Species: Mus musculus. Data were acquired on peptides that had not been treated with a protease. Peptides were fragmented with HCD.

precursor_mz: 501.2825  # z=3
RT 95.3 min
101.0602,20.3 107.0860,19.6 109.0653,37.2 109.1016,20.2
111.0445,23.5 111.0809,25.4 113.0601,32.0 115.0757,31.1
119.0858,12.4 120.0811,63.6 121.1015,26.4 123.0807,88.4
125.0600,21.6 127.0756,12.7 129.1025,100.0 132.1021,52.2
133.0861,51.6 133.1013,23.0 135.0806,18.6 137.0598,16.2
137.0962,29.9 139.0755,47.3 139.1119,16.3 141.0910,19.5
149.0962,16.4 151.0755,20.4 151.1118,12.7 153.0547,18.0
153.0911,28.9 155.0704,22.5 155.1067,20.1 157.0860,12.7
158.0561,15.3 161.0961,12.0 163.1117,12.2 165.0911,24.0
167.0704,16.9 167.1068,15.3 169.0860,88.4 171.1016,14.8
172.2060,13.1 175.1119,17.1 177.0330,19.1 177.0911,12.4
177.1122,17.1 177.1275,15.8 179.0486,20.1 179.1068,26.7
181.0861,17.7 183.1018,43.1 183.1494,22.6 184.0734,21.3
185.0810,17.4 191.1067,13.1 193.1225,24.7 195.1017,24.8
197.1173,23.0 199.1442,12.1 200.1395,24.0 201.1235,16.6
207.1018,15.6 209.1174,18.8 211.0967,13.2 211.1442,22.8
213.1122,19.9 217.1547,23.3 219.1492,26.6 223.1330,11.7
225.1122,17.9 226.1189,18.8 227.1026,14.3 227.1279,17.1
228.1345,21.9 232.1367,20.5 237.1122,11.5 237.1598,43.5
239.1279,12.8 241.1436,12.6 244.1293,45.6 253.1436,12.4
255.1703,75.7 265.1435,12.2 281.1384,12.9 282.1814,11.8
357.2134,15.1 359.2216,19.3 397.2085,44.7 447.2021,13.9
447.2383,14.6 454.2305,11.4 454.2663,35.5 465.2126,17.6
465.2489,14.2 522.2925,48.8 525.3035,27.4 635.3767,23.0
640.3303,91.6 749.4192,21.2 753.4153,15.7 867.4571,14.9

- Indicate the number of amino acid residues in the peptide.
  Peptide length = 13 residues.

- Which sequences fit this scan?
  KDPLADLNIKDFL
Reliability: very strong
Not ruled out: none close

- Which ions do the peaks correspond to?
  120.08 [F immonium], 132.10 [y1], 226.12 [b2-H2O], 227.10 [b2-NH3], 244.13 [b2], 454.27 [b4], 522.29 [y4], 525.30 [b5], 635.38 [y5], 640.33 [b6], 749.42 [y6], 753.42 [b7], 867.46 [b8]

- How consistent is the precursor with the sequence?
  m/z calculated: 501.2802. Resulting error: +4.6 ppm.